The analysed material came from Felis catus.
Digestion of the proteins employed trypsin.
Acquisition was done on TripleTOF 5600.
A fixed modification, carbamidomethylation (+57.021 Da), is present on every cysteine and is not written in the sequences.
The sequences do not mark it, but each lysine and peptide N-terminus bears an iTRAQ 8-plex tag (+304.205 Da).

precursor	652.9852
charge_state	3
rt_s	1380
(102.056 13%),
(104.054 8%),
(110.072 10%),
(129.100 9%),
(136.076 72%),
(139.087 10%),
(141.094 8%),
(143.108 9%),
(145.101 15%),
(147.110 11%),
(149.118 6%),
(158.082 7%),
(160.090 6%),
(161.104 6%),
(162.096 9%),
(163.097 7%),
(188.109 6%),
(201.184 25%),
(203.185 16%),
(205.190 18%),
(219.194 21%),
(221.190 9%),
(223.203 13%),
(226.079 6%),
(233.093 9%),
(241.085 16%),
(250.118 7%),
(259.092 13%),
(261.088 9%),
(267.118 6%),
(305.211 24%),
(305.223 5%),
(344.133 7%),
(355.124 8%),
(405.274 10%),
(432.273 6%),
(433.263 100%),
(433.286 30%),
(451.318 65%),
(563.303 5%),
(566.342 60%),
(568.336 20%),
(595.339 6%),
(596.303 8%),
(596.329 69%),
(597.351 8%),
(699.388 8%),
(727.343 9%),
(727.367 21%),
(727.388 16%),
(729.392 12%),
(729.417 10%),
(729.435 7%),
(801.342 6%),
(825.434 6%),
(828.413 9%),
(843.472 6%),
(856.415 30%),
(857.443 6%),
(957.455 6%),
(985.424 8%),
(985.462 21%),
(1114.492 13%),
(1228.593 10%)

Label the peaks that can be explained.
- Imm-E, 102.056
- Imm-M, 104.054
- Imm-Y, 136.076
- internal-ME-CO, 233.093
- internal-EE, 259.092
- internal-ME, 261.088
- tag ion, 305.211
- a1, 405.274
- b1, 433.263
- y1, 451.318
- y2, 566.342
- a2, 568.336
- b2, 596.329
- a3, 699.388
- b3, 727.367
- y3, 729.417
- y4-H2O, 825.434
- a4, 828.413
- b4, 856.415
- a5, 957.455
- b5, 985.462
- b6, 1114.492

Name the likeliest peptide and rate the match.
QYMEEENYDK (99%)

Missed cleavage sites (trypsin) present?
It has none.